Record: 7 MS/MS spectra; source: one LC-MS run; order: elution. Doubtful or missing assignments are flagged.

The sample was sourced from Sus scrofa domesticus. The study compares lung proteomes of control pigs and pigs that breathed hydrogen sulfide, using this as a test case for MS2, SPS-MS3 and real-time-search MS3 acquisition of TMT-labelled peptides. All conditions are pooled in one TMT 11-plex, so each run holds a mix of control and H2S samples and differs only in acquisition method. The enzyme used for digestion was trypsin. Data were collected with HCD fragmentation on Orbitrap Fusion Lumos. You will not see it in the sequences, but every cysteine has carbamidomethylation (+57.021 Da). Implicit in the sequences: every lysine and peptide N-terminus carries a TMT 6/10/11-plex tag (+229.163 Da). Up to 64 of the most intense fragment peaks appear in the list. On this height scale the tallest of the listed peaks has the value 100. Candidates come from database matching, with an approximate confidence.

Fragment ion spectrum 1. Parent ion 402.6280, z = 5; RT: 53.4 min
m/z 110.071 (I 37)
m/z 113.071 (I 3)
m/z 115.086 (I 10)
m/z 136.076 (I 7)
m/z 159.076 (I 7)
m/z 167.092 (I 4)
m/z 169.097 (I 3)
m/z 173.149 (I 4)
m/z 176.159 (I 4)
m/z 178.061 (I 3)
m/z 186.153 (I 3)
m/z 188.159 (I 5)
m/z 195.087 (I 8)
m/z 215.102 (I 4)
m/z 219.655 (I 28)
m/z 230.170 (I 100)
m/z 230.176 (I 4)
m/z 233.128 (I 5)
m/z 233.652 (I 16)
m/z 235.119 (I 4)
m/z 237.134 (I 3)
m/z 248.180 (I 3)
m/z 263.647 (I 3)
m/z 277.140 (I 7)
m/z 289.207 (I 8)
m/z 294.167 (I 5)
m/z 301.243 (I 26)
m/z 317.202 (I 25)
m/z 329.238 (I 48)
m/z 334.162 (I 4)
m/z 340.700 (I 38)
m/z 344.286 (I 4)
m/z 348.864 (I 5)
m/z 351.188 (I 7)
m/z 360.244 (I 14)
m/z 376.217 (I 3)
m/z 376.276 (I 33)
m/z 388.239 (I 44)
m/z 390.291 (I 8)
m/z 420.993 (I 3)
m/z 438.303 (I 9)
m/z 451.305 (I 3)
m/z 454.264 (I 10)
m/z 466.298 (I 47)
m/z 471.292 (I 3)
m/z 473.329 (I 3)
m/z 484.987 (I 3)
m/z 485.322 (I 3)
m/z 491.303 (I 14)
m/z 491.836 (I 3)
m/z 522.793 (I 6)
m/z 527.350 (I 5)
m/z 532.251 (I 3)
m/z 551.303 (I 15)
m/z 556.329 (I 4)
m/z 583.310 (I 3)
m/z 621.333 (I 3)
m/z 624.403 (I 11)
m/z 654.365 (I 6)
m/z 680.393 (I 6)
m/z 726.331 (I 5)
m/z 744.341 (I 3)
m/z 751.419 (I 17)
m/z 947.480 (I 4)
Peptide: VHVDARGHRPYDK picked at isotope +1
Posterior probability: 90%
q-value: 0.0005
Peak identities: H immonium 110.07 | Y immonium 136.08 | internal-GH-CO 167.09 | internal-GH 195.09 | internal-VD 215.10 | intact tag 230.17 | b2++ 233.65 | internal-HV 237.13 | internal-HR 294.17 | a1+ 301.24 | b1+ 329.24 | b4++ 340.70 | y6+++ 348.86 | internal-RGH 351.19 | b5++ 376.22 | y1+ 376.28 | a2+ 438.30 | b2+ 466.30 | y2+ 491.30 | y6++ 522.79 | internal-RPYD 532.25 | b8++ 551.30 | y3+ 654.37 | b4+ 680.39

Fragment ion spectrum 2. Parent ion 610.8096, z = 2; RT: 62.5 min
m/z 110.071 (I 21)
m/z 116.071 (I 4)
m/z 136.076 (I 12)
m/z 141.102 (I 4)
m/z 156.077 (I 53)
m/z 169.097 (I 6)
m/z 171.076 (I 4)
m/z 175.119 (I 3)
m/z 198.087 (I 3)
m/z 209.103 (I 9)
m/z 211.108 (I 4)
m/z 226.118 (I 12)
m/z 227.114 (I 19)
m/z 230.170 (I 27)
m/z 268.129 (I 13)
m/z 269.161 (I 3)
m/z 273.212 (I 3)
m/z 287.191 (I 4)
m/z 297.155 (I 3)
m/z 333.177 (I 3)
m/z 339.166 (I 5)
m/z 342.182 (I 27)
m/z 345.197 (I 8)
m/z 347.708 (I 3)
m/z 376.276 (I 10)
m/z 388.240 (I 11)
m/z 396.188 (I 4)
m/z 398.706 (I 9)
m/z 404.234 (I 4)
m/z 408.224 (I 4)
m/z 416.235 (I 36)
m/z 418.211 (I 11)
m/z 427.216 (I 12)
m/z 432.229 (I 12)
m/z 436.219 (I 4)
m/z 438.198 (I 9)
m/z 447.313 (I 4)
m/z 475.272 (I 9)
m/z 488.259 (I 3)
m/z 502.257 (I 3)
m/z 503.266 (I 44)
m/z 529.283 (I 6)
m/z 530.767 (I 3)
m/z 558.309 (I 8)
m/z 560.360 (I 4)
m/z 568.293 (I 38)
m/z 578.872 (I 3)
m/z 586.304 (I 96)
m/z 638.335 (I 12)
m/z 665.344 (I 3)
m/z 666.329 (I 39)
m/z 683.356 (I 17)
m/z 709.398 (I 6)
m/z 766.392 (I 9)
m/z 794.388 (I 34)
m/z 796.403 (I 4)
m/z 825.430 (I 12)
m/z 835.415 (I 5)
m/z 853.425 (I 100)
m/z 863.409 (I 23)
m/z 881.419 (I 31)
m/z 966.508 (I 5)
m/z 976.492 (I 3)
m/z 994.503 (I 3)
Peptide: DSAYQSIAH
Posterior probability: 99%
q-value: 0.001 | Peptide ends: one end was not made by the enzyme
Peak identities: H immonium 110.07 | Y immonium 136.08 | y1+ 156.08 | y2-H2O+ 209.10 | y2+ 227.11 | intact tag 230.17 | b1+ 345.20 | a2+ 404.23 | b2+ 432.23 | a3+ 475.27 | b3+ 503.27 | a4+ 638.34 | b4+ 666.33 | a5+ 766.39 | b5+ 794.39 | a6+ 853.43 | b6-H2O+ 863.41 | b6+ 881.42 | a7+ 966.51 | b7-H2O+ 976.49 | b7+ 994.50

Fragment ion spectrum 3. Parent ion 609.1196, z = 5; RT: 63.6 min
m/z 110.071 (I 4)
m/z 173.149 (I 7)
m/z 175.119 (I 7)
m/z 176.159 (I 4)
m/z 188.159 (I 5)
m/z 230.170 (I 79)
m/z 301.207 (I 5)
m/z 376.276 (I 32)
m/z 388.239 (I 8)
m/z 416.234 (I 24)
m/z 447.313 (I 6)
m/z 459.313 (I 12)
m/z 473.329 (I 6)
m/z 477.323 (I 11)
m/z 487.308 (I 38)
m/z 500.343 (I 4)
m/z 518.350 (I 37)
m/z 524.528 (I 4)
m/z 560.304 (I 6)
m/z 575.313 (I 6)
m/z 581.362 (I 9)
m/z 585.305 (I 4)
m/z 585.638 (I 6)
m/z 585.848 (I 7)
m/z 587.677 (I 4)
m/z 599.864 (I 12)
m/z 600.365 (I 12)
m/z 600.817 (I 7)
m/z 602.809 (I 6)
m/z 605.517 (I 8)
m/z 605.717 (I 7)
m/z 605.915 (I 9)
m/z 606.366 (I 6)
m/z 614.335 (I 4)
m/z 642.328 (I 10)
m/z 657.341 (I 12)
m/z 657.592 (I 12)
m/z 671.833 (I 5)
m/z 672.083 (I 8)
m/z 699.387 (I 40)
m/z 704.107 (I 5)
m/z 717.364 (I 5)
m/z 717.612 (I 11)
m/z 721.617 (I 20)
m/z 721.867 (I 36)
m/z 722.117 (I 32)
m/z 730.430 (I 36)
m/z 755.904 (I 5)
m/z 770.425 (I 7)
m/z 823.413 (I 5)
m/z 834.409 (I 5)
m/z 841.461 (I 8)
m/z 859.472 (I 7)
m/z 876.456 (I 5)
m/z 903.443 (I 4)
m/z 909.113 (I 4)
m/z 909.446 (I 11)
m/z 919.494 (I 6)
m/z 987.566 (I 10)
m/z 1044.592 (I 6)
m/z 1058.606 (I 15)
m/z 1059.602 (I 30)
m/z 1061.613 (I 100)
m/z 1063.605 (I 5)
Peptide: GEPENEEKEENKPSEETK and a sodium ion in place of a proton (+21.982 Da), position not fixed by the fragments
Posterior probability: 40%
Peak identities: intact tag 230.17 | y1+ 376.28 | a2+ 388.24 | b2+ 416.23 | y2-H2O+ 459.31 | y2+ 477.32 | p-H2O^5 605.52 | p-NH3^5 605.72 | p-NH3^5 isotope 605.92 | y3+ 606.37 | a4+ 614.34 | b4+ 642.33 | y6+ 919.49

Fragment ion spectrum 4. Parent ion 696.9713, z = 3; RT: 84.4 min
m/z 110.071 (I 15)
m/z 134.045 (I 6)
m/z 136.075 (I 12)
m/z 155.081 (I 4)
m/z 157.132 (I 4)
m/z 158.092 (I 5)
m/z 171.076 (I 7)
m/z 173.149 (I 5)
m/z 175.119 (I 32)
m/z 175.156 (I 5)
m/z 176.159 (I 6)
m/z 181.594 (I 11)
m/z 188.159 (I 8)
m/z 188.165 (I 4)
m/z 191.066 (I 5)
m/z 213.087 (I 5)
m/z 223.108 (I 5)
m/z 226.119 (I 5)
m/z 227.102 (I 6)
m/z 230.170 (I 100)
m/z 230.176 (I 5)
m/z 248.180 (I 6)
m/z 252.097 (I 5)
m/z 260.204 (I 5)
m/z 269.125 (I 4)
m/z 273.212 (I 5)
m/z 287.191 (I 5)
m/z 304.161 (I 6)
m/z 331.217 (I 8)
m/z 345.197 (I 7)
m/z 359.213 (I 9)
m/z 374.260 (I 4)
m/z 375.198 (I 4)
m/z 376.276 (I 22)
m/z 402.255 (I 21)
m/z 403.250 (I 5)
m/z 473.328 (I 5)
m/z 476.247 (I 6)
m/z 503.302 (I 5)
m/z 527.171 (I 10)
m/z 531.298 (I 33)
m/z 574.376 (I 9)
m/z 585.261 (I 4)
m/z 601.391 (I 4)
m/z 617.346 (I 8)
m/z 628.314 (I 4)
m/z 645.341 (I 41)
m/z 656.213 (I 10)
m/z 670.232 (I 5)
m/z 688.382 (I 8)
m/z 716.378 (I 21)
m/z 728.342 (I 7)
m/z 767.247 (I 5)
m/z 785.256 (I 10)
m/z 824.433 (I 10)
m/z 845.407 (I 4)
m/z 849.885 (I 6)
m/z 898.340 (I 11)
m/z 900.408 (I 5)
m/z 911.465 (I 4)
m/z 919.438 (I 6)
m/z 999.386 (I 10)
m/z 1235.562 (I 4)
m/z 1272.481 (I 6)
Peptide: TAENATSGETLEENEAGD plus a sodium ion in place of a proton (+21.982 Da), site not determined
Posterior probability: 90%
Peak identities: y1+ 134.05 | y2+ 191.07 | intact tag 230.17 | b1+ 331.22 | a2+ 374.26 | b2+ 402.26 | a3+ 503.30 | b3+ 531.30 | a4+ 617.35 | b4-NH3+ 628.31 | b4+ 645.34 | y6+ 656.21 | a5+ 688.38 | b5+ 716.38 | y7-H2O+ 767.25 | y7+ 785.26 | y8+ 898.34 | y9+ 999.39 | y12+ 1272.48

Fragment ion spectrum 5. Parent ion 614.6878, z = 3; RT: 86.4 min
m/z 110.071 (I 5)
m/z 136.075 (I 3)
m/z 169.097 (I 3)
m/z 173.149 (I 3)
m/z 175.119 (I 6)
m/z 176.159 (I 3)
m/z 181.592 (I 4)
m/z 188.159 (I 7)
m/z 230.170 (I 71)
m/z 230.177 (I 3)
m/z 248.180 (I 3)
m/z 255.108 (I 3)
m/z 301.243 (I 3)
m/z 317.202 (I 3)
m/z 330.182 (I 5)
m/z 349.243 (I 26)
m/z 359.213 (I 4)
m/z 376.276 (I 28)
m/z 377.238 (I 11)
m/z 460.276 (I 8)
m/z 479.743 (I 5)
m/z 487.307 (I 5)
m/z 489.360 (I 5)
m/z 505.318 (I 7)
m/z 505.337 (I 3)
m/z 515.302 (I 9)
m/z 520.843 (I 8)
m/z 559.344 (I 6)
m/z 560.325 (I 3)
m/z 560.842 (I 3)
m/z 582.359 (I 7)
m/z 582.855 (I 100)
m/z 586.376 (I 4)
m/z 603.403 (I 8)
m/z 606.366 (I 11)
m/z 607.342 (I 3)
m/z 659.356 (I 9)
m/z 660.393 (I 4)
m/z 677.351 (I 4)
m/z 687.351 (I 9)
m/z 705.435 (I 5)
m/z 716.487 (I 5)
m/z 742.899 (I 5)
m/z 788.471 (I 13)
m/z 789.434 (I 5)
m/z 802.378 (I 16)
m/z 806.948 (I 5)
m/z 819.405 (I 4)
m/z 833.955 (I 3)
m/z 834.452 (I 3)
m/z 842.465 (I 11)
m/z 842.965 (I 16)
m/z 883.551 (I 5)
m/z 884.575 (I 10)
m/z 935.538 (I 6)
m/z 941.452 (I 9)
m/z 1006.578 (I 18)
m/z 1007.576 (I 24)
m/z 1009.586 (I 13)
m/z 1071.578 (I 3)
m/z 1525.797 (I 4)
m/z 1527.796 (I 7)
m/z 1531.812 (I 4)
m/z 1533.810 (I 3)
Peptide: SSDS[Dehydrated]VDRPALNLK
Posterior probability: 30%
Next best: SS[Dehydrated]DSVDRPALNLK (prob. 30%); SSD[Dehydrated]SVDRPALNLK (prob. 15%); SSDSVD[Dehydrated]RPALNLK (prob. 10%)
Too few site-determining ions to place the modification firmly.
Peak identities for the first candidate: intact tag 230.17 | b1+ 317.20 | y1+ 376.28 | b7++ 479.74 | y2+ 489.36 | y7++ 520.84 | y3-NH3+ 586.38 | y3+ 603.40 | a5+ 659.36 | b11++ 677.35 | b5+ 687.35 | y4+ 716.49 | b6+ 802.38 | y6+ 884.58 | b7-NH3+ 941.45

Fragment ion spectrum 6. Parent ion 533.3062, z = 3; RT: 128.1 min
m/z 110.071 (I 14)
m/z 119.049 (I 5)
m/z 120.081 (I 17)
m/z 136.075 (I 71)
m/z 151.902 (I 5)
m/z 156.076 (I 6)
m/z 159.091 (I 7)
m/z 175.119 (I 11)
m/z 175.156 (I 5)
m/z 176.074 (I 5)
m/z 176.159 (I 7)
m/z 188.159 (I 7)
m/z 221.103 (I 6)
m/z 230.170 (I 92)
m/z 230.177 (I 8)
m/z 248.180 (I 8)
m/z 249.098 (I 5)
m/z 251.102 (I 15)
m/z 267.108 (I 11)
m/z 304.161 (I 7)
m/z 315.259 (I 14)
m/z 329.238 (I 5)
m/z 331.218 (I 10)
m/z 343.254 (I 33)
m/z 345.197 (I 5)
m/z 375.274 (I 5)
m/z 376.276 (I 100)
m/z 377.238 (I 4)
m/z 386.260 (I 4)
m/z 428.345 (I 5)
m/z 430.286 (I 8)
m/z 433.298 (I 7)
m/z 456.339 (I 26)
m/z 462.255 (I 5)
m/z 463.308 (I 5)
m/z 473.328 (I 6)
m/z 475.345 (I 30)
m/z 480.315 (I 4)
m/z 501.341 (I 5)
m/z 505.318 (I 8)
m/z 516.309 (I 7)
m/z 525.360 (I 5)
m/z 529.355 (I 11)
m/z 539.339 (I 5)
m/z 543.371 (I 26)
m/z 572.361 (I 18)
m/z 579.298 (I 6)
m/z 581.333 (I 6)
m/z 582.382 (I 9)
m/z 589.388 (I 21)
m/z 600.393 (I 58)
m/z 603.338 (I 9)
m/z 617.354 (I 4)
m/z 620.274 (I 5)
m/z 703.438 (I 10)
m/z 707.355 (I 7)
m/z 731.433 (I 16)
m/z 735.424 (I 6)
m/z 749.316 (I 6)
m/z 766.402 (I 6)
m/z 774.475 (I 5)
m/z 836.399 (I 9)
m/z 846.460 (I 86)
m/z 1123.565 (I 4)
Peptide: LLSGMDYNVK
Posterior probability: 99%
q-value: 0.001 | Peptide ends: one end was not made by the enzyme
Peak identities: Y immonium 136.08 | intact tag 230.17 | a1+ 315.26 | b1+ 343.25 | y1+ 376.28 | a2+ 428.35 | b2+ 456.34 | y2+ 475.35 | b3-H2O+ 525.36 | b3+ 543.37 | y3-NH3+ 572.36 | b4-H2O+ 582.38 | y3+ 589.39 | b4+ 600.39 | a5+ 703.44 | b5+ 731.43 | y4-NH3+ 735.42 | b6+ 846.46 | b8+ 1123.57

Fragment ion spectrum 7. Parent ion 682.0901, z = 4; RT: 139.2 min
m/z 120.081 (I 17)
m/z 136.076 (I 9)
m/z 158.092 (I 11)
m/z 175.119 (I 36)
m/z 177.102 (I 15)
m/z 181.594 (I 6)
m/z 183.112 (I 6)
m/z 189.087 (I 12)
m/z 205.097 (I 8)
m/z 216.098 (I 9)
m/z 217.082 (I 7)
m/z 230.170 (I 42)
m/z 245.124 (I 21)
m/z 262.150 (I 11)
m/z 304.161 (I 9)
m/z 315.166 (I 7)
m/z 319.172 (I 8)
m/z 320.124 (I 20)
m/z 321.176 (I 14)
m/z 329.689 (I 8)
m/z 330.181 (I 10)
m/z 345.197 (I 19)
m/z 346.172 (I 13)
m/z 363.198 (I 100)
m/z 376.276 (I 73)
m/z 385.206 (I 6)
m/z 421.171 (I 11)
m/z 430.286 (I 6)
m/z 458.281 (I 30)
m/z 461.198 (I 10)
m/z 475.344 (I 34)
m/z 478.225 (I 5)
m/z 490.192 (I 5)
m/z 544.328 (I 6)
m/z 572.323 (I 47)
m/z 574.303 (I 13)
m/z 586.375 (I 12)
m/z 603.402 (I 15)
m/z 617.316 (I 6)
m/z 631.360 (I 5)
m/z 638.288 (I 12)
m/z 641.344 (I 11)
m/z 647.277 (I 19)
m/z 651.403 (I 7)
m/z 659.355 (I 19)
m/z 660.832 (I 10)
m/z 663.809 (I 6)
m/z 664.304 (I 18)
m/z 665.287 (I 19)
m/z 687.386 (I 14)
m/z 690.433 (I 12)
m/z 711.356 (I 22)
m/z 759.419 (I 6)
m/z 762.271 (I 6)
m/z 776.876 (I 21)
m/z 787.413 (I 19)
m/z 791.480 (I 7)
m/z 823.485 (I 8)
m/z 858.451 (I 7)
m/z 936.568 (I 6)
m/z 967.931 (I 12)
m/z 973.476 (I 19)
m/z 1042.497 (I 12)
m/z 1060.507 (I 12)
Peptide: DLNSQADSLMTSSAFDTSQVK + a sodium ion in place of a proton (+21.982 Da) (site open)
Posterior probability: 90%
Peak identities: F immonium 120.08 | internal-TS 189.09 | internal-SQ 216.10 | intact tag 230.17 | internal-LNS 315.17 | b1+ 345.20 | y1+ 376.28 | a2+ 430.29 | b2+ 458.28 | y2+ 475.34 | a3+ 544.33 | b3+ 572.32 | y3-NH3+ 586.38 | y3+ 603.40 | y9++ 617.32 | a4+ 631.36 | b4-H2O+ 641.34 | b4+ 659.36 | y10++ 660.83 | y4+ 690.43 | y11++ 711.36 | a5+ 759.42 | y12++ 776.88 | b5+ 787.41 | y5+ 791.48 | b6+ 858.45 | b7+ 973.48 | b8-H2O+ 1042.50 | b8+ 1060.51